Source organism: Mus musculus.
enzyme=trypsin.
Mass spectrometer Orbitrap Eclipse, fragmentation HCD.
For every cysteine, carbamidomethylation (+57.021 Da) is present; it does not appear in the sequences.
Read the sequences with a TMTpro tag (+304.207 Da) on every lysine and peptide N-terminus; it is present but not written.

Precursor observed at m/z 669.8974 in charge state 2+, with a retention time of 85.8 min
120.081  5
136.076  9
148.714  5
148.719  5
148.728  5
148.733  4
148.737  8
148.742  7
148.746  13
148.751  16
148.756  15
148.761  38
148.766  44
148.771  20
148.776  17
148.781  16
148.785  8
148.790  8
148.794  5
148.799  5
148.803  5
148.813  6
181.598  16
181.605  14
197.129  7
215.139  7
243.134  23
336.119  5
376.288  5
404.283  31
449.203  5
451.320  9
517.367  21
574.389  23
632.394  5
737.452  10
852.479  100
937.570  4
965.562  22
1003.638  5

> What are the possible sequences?
VLGYDLLEL, almost certain, 99%

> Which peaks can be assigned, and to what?
  404.28 b1
  517.37 b2
  574.39 b3
  737.45 b4
  852.48 b5
  965.56 b6
  243.13 y2-H2O
  376.29 a1
  937.57 a6
  336.12 int(GYD)
  449.20 int(LGYD)
  136.08 immonium Y

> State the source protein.
Malonyl-CoA-acyl carrier protein transacylase, mitochondrial (Mcat, Q8R3F5), residues 95 to 103.